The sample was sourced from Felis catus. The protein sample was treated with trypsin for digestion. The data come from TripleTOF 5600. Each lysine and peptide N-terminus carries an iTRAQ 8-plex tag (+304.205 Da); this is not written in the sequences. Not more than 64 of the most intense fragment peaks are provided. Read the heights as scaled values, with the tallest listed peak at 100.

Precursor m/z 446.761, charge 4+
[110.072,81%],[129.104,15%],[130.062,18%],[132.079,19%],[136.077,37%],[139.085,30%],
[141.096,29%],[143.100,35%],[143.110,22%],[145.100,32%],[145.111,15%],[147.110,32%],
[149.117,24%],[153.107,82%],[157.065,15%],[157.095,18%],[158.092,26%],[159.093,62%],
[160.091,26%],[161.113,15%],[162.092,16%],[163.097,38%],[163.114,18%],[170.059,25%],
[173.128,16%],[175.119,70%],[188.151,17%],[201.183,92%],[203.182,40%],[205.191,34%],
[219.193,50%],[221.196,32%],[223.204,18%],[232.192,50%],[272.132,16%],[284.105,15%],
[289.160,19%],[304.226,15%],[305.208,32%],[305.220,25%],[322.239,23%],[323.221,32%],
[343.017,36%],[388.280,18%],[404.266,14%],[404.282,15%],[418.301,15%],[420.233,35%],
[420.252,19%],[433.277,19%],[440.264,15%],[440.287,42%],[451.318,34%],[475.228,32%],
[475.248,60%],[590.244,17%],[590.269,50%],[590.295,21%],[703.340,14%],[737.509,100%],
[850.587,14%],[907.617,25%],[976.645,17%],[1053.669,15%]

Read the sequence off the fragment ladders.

Given a precursor m/z of 446.761 and a charge of 4+, the neutral mass equals 1783.015 Da.

y ladder (C-terminus first), start = water + proton (19.018):
y1 175.119: +156.101 = R
y2 289.160: +114.041 = N
y3 475.248: +186.088 = W
y4 590.269: +115.021 = D
y5 703.340: +113.071 = L/I
Taking the last y ion from MH+ leaves 1080.68 = a gap, left open

b series, read from the N-terminus, beginning at a proton (1.007):
b1 737.509: +736.502 = K(+304.21) with the terminal +304.21
b2 850.587: +113.078 = L/I
b3 907.617: +57.030 = G

Given the precursor mass, the b ion at 907.617 and the y ion at 703.340 break bonds that are 174.07 apart: a gap consistent with S + S

Combined: KLG[174.07 Da]LDWNR. These steps give only the mass of each gap. Leu and Ile weigh the same, so both are written L.

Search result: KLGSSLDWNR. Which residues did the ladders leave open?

174.07: SS, 174.064 by calculation
The peptide's calculated mass is 1783.020 Da.

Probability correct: 99%
Peak labels:
mz,ion
737.509,b1+
175.119,y1+
159.093,W immonium
475.248,y3+
590.269,y4+
158.092,y1-NH3+
907.617,b3+
289.160,y2+
976.645,b4-H2O+
272.132,y2-NH3+
703.340,y5+
850.587,b2+